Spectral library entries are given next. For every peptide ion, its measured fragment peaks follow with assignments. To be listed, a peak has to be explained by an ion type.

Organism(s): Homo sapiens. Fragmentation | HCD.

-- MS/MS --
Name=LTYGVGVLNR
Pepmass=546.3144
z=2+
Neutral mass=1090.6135
86.097 (100) imm. L/I
87.056 (7) imm. N
136.076 (73) imm. Y
175.118 (11) y1
187.144 (25) a2
197.128 (7) b2-H2O
215.139 (18) b2
221.090 (8) int. YG
289.160 (3) y2
322.140 (3) int. TYG
402.246 (7) y3
558.335 (50) y5
657.407 (11) y6
714.424 (38) y7
877.487 (34) y8
978.533 (12) y9
Est. probability: 99%